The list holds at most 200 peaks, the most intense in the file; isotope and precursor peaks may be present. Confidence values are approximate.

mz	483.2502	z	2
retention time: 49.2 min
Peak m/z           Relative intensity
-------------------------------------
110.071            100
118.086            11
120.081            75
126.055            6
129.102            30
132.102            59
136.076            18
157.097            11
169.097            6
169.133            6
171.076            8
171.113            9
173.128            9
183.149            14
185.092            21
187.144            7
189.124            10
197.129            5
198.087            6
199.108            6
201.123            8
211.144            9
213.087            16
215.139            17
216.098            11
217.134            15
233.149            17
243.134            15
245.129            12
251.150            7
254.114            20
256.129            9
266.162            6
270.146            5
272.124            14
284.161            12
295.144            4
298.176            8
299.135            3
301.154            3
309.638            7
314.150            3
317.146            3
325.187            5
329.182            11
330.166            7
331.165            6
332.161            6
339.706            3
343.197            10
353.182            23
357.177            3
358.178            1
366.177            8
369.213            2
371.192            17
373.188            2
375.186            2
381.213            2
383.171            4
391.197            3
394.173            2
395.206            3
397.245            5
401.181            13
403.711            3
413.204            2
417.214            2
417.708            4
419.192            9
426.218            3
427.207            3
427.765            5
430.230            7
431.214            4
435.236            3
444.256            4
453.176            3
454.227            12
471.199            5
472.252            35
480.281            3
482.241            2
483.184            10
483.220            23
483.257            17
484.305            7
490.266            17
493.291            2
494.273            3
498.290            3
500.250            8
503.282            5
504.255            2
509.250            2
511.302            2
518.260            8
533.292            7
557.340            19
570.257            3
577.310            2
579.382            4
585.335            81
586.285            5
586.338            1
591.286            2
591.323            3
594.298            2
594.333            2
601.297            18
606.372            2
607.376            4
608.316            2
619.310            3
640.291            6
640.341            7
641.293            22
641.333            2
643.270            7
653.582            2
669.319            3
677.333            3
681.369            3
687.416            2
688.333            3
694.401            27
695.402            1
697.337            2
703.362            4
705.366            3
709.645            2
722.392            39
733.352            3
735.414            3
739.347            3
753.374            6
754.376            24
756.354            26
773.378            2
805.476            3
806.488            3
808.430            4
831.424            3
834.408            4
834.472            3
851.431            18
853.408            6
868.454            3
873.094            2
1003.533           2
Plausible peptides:
1) FPSSVTNTL, 99%
Chemical formula: C43H68N10O15 | Calculated monoisotopic mass: 964.4866 Da | Bond coverage: 7 of 8 | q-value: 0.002 | From protein: Mucin-4 (MUC4, Q99102) | Protein positions: 123-131 | Protein's organism: Homo sapiens | Neutral mass: 964.486 Da | Stretches of unproven order: F1-P2
Peak annotations: 120.081 (imm F), 132.102 (y1), 215.139 (y2-H2O), 217.134 (a2), 233.149 (y2), 245.129 (b2), 254.114 (internal PSS-H2O), 272.124 (internal PSS), 299.135 (internal TNT-H2O), 314.150 (b3-H2O), 317.146 (internal TNT), 329.182 (y3-H2O), 330.166 (y3-NH3), 332.161 (b3), 371.192 (internal PSSV), 375.186 (internal SSVT), 391.197 (a4), 401.181 (b4-H2O), 419.192 (b4), 430.230 (y4-H2O), 431.214 (y4-NH3), 490.266 (a5), 500.250 (b5-H2O), 518.260 (b5), 586.285 (internal PSSVTN), 601.297 (b6-H2O), 619.310 (b6), 703.362 (y7-H2O), 733.352 (b7)

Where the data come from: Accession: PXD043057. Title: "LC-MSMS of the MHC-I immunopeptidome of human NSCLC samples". This one is from Homo sapiens. Sample details: material: lung tumor tissue; clinical group: non-small cell lung carcinoma; extract: MHC class I immunoprecipitation (W6/32), eluted peptides. No protease digestion was performed before the peptides were measured. Recorded on orbitrap.